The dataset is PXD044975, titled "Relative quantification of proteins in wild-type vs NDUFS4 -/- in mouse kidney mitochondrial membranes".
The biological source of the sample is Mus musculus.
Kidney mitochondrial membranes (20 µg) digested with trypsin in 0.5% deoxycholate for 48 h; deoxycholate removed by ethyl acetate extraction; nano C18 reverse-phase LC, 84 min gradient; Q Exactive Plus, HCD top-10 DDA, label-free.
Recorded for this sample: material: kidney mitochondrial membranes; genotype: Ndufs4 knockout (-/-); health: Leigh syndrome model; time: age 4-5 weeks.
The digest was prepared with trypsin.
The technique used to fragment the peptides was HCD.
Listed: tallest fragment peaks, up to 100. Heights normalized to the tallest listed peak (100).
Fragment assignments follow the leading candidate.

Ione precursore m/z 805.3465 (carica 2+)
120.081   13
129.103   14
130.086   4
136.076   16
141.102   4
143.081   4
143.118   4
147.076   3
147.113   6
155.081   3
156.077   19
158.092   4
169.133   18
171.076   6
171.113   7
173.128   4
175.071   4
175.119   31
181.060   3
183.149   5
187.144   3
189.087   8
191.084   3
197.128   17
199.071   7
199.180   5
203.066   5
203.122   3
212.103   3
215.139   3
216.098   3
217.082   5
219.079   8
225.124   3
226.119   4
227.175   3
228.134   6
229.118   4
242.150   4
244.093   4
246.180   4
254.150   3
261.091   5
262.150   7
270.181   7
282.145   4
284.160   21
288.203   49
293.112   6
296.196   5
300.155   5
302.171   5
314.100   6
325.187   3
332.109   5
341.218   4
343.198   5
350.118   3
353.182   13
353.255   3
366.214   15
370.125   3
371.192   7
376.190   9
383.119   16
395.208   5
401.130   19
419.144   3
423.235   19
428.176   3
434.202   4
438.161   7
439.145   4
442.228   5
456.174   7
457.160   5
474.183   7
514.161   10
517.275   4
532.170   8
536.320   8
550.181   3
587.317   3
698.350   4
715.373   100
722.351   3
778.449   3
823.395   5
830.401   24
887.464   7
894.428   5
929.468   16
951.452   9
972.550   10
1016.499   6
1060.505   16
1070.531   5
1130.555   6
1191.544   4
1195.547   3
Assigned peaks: 715.373 = y6+, 288.203 = y2+, 175.119 = y1+, 830.401 = y7+, 401.130 = b4-H2O+, 1060.505 = y9+, 929.468 = y8+, 532.170 = b5-H2O+, 189.087 = a2+, 199.071 = b2-H2O+, 314.100 = b3-H2O+, 332.109 = b3+, 217.082 = b2+, 698.350 = y6-NH3+, 158.092 = y1-NH3+, 517.275 = y4+, 1191.544 = y10+, 428.176 = int. DPTN, 550.181 = b5+, 350.118 = int. SMM, 419.144 = b4+
Top hit: ESDSMMVDPTNDIR (almost certain)
Chemical formula: C63H104N18O27S2
Calculated mass: 1608.6760 Da
Explained intensity: 38%
Protein match: Solute carrier family 12 member 1 (Slc12a1, P55014)
Position in protein: 285-298
Measured neutral mass: 1608.678 Da
Residues whose order the peaks leave open: E1-S2, P9-T10, N11-D12